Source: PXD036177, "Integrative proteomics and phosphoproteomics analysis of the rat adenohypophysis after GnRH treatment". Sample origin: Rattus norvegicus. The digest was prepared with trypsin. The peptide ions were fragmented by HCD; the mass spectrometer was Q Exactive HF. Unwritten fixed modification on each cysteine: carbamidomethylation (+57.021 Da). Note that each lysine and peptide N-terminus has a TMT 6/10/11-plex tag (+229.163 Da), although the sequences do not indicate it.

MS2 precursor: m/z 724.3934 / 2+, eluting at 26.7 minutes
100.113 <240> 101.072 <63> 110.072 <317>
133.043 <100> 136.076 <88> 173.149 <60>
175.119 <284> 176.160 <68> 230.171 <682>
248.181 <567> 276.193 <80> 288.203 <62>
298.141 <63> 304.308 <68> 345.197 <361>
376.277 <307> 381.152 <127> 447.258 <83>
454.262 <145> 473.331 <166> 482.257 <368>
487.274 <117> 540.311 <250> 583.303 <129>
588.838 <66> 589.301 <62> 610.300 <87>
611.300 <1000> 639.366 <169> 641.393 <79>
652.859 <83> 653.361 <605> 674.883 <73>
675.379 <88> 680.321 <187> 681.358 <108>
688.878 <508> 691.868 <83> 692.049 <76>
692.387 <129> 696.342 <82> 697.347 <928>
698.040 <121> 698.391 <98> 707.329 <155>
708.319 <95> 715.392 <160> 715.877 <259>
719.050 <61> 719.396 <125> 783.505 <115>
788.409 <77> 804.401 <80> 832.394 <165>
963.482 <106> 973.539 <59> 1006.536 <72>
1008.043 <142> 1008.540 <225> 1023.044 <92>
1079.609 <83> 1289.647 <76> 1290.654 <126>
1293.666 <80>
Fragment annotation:
  110.072 Imm-H
  136.076 Imm-Y
  175.119 y1
  230.171 whole tag
  589.301 b3
  715.392 p-H2O++
  715.877 p-NH3++
  973.539 b7
Proposed peptide: TEELALSHYR
Estimated probability: 0.90
Precursor error: +3.6 ppm
Measured neutral mass: 1446.772 Da
Order taken from the database: T1-E3, L4-S7, H8-Y9